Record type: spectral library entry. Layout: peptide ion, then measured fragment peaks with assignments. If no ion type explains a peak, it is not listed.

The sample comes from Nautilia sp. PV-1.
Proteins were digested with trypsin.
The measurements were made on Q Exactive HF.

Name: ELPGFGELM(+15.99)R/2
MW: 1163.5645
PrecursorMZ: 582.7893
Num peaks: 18
120.0811 45 Imm-F
127.0869 6 int PG-CO
155.0816 37 int PG
175.1190 18 y1
215.1390 55 a2
243.1337 9 b2
302.1499 6 y5-H2O(2+)
429.7270 51 y8-CH4SO(2+)
435.2379 6 y3
461.7263 100 y8(2+)
557.3034 29 y5-CH4SO
621.3006 37 y5
704.3758 26 y6-CH4SO
761.3942 45 y7-CH4SO
768.3702 21 y6
825.3920 55 y7
858.4467 46 y8-CH4SO
922.4446 29 y8
Match confidence: high, 99%

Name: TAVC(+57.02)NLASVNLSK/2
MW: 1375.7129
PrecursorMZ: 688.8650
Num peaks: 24
129.1023 13 y1-H2O
133.0429 14 Imm-C(cam)
145.0970 51 a2
147.1126 13 y1
173.0919 100 b2
228.1339 5 int NL
234.1448 19 y2
260.1057 21 int VC(+57.02)
272.1602 23 b3
275.0807 19 int C(+57.02)N
347.2289 8 y3
374.1495 14 int VC(+57.02)N
388.1643 17 int C(+57.02)NL
461.2719 35 y4
529.2081 7 b5-NH3
560.3399 17 y5
647.3719 60 y6
700.3960 4 y7-H2O
718.4085 75 y7
831.4940 30 y8
945.5352 38 y9
1088.5367 6 y10-NH3
1105.5671 46 y10
1204.6361 12 y11
Match confidence: high, 99%